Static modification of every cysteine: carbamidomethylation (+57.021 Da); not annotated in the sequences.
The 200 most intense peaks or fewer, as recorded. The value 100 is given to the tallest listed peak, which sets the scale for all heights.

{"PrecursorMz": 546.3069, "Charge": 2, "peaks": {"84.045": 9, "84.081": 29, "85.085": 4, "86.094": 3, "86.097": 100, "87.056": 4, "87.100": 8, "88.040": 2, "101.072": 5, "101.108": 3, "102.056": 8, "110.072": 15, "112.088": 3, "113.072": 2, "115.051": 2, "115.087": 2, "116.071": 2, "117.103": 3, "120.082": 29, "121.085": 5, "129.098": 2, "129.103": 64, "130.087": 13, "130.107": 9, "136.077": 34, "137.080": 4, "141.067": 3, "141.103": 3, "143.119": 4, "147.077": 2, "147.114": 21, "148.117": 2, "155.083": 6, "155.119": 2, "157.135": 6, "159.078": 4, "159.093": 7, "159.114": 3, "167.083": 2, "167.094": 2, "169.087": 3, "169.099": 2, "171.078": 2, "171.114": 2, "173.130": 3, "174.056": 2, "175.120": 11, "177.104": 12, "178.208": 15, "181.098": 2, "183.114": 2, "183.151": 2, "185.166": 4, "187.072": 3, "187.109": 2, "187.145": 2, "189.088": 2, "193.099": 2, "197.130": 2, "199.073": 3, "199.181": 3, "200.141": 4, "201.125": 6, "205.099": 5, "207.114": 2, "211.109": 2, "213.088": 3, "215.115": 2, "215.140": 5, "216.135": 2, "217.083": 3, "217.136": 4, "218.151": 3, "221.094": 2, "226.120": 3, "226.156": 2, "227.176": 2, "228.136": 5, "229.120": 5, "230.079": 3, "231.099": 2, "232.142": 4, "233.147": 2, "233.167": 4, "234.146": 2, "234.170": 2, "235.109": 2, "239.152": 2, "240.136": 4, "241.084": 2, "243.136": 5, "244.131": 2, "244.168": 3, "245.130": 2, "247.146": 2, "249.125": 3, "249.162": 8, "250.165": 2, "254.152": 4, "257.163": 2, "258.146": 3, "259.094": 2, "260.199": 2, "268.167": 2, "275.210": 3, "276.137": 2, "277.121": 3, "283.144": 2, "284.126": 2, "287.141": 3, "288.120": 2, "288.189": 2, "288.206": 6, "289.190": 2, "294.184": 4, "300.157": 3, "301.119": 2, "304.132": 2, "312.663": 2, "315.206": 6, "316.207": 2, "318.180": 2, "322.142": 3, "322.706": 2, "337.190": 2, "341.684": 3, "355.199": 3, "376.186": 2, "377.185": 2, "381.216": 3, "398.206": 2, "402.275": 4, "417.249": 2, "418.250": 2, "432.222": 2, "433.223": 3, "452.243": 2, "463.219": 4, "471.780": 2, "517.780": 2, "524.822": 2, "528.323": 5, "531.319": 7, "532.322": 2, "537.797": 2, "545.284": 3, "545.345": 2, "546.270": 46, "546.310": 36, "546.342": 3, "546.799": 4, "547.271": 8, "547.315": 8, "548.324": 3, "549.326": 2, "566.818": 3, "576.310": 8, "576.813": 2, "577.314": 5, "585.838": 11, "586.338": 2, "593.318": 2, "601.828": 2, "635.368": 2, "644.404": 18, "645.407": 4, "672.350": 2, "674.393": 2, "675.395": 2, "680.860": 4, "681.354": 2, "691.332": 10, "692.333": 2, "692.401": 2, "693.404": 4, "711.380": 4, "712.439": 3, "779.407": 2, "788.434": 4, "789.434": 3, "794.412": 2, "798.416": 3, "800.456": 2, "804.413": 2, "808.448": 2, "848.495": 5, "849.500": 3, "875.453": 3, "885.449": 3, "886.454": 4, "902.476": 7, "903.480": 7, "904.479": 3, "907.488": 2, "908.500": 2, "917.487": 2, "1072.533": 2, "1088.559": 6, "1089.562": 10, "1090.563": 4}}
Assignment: [+42.0106]-SIGLYDILR
Reliability: 0.99
Mods: acetylation on the N-terminus
Chemical formula: C50H82N12O15
Theoretical neutral mass: 1090.6023 Da
Intensity explained: 24%
Backbone bonds with an ion: 6 of 8
Observed mass: 1090.599 Da
Order not fixed by the main ion series: S1-I2, L4-Y5
Peaks accounted for:
mz,ion
86.097,imm(L/I)
87.100,imm(L/I)+i
88.040,imm(D)
102.056,a1
112.088,imm(R-NH3)
136.077,imm(Y)
137.080,imm(Y)+i
175.120,y1
215.140,a2
243.136,b2
288.206,y2
300.157,b3
537.797,parent-NH3^2
546.310,parent^2
576.310,b5
577.314,b5+i
691.332,b6
692.333,b6+i
804.413,b7

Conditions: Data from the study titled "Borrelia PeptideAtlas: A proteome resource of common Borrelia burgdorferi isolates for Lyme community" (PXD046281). Biological source: Borreliella burgdorferi.